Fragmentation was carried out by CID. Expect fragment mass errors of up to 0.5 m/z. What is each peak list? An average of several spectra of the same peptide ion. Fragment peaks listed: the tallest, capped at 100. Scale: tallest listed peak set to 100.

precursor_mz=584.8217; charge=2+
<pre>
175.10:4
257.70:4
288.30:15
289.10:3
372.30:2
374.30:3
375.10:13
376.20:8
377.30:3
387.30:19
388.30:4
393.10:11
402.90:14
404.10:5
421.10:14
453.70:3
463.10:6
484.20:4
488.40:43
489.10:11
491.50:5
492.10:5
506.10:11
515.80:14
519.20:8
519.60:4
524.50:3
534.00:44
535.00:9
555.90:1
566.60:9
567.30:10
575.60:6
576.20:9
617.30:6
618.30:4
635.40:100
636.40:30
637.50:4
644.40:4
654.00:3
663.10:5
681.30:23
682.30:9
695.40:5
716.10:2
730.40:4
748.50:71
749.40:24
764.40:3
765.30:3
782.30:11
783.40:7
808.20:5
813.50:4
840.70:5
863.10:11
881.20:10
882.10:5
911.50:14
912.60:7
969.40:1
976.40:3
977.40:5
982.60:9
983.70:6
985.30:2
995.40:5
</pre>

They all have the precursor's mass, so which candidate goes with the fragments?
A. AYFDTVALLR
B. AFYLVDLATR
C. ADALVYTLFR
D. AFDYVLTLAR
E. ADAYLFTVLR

Candidate E.

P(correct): 99%
What each peak is:
175.10	y1
288.30	y2
387.30	y3
488.40	y4
635.40	y5
748.50	y6
375.10	y6²⁺
911.50	y7
982.60	y8
421.10	b4
534.00	b5
681.30	b6
782.30	b7
881.20	b8
617.30	y5-H2O
730.40	y6-H2O
764.40	b7-H2O
976.40	b9-H2O
393.10	a4
388.30	y3 M+1
535.00	b5 M+1
636.40	y5 M+1
682.30	b6 M+1
749.40	y6 M+1
783.40	b7 M+1
882.10	b8 M+1
912.60	y7 M+1
983.70	y8 M+1